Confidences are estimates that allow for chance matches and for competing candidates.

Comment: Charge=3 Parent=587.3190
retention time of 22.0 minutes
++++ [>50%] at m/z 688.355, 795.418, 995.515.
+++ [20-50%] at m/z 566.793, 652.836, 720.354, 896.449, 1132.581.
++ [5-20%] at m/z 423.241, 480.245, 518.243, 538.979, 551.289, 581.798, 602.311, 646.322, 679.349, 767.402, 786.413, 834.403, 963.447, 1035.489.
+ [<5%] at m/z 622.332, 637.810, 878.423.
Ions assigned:
ion	m/z
y12++	688.36
y14++	795.42
y8+	995.52
y7+	896.45
y9+	1132.58
y9++	566.79
y11++	652.84
y12-H2O++	679.35
y6+	767.40
y10++	602.31
y14-H2O++	786.41
Assignment: GITIATAHVEYETAKR
Reliability: 99%
Mods: none; Formula: C77H126N22O25; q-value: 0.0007

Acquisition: Sampled organism(s): Arabidopsis thaliana. Sample conditions: material: rosette leaf, StrepTactin affinity eluate. Enzymatic digestion was performed using trypsin. Spectrometer: Q Exactive.